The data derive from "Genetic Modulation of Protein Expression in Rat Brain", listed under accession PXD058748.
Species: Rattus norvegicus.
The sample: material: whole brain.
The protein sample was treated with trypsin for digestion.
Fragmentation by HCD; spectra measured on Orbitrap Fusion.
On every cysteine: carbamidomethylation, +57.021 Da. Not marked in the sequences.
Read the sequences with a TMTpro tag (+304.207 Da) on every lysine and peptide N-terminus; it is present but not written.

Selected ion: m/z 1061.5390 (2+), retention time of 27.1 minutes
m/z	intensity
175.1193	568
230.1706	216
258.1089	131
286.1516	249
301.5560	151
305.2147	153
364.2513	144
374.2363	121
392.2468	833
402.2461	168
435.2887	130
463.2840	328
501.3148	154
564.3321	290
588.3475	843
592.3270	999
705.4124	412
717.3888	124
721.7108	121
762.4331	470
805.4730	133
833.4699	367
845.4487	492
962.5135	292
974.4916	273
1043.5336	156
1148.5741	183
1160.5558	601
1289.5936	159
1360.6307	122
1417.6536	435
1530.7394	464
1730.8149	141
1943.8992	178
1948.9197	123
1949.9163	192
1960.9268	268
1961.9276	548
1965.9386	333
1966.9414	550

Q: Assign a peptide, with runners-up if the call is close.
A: SAELGAEGEEQESVVQR
Chance of being right: 99%

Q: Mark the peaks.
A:
175.1193 → y_1
258.1089 → EQ internal
286.1516 → y_2-NH3
305.2147 → tag ion
364.2513 → a_1
392.2468 → b_1
402.2461 → y_3
435.2887 → a_2
463.2840 → b_2
501.3148 → y_4
564.3321 → a_3
588.3475 → y_5
592.3270 → b_3
705.4124 → b_4
717.3888 → y_6
762.4331 → b_5
805.4730 → a_6
833.4699 → b_6
845.4487 → y_7
962.5135 → b_7
974.4916 → y_8
1148.5741 → b_9
1160.5558 → y_10
1289.5936 → y_11
1360.6307 → y_12
1417.6536 → y_13
1530.7394 → y_14
1730.8149 → y_16

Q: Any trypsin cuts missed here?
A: Zero missed sites.

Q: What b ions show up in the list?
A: b1, b2, b3, b4, b5, b6, b7 and b9.